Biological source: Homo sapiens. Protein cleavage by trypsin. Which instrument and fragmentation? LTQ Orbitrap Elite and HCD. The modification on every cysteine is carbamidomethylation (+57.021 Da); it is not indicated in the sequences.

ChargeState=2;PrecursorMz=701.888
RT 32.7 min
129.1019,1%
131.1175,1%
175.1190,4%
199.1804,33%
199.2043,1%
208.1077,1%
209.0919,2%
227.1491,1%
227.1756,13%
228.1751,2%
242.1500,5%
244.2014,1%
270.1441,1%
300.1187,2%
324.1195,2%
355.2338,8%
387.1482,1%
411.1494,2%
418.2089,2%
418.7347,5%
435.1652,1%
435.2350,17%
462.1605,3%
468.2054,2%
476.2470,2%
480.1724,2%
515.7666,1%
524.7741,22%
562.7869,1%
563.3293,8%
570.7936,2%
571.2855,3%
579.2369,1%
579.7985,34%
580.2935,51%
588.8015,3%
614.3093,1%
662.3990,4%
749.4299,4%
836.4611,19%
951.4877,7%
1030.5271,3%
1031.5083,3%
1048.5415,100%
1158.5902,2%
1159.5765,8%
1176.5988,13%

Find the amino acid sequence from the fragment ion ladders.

The precursor m/z of 701.888 at charge 2+ translates to a neutral mass of 1401.761 Da.

y ladder, read from the C-terminal end, beginning with water plus a proton (19.018):
y1 175.1190: +156.1012 = R
y3 435.2350: +260.1160 = perhaps L/I + M(+15.99), or P + Y (order unknown)
y4 563.3293: +128.0943 = K
y5 662.3990: +99.0697 = V
y6 749.4299: +87.0309 = S
y7 836.4611: +87.0312 = S
y8 951.4877: +115.0266 = D
y9 1048.5415: +97.0538 = P
y10 1176.5988: +128.0573 = Q
Difference between MH+ and the last y ion: 226.17 = a mass that would fit L/I + L/I

From a start of one proton (1.007), the b ions read from the N-terminal end:
b2 227.1756: +226.1683 = a mass that would fit L/I + L/I
b3 355.2338: +128.0582 = Q

The steps fix <226.1683>QPDSSVK<260.1160>R, where a mass stands for residues that they leave open.

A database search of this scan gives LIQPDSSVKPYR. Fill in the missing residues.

- LI: calculated 226.168, observed 226.1683
- PY: calculated 260.116, observed 260.1160
Total: 1401.762 Da calculated, 1401.761 Da from the precursor.

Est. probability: 99%
Assigned peaks:
y1: 175.1190
y3: 435.2350
y4: 563.3293
y5: 662.3990
y6: 749.4299
y7: 836.4611
y7(2+): 418.7347
y8: 951.4877
y8(2+): 476.2470
y9: 1048.5415
y9(2+): 524.7741
y10: 1176.5988
y10(2+): 588.8015
b2: 227.1756
b3: 355.2338
y3-NH3: 418.2089
y9-H2O: 1030.5271
y9-NH3: 1031.5083
y9-H2O(2+): 515.7666
y10-H2O: 1158.5902
y10-NH3: 1159.5765
y10-H2O(2+): 579.7985
y10-NH3(2+): 580.2935
a2: 199.1804
int. IQ: 242.1500
int. PDS: 300.1187
int. PDSS: 387.1482
int. PDSSVK: 614.3093